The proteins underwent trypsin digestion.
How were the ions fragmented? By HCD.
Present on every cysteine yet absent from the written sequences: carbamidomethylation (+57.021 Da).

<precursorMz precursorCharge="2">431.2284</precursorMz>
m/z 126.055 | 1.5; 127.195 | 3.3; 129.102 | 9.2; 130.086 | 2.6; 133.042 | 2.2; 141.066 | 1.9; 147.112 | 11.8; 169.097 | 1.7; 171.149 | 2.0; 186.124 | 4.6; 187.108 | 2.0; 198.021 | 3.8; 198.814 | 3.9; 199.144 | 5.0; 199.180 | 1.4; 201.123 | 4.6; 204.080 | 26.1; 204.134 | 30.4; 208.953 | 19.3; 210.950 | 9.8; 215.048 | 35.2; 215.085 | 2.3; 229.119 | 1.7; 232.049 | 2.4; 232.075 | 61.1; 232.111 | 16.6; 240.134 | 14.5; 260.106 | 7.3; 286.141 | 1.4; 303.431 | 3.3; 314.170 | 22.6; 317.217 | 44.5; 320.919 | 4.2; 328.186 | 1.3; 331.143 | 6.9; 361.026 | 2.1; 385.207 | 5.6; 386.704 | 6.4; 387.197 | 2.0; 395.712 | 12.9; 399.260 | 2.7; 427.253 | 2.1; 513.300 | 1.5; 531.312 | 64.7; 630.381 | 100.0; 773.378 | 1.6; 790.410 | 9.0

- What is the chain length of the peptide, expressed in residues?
  The peptide is 8 residues long.

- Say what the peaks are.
  - y1 +K, 147.112
- y2 +G, 204.134
- y3 +L, 317.217
- y5 +VD, 531.312
- y6 +V, 630.381
- y7 +C, 790.410
- y7++, 395.712
- b2 +AC, 232.075
- b3 +V, 331.143
- y1-H2O, 129.102
- y1-NH3, 130.086
- y2-H2O, 186.124
- y2-NH3, 187.108
- y5-H2O, 513.300
- y7-NH3, 773.378
- y7-H2O++, 386.704
- y7-NH3++, 387.197
- a2, 204.080
- int. VV-CO, 171.149
- int. VV, 199.144
- int. DL-CO, 201.123
- int. DL, 229.119
- int. CV-CO, 232.111
- int. CV, 260.106
- int. DLG, 286.141
- int. VVD, 314.170
- int. VDL, 328.186
- int. VDLG, 385.207
- int. VVDL, 427.253
- imm C(cam), 133.042

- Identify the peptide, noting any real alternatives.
  1. ACVVDLGK | secure

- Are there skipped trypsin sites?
  There are none.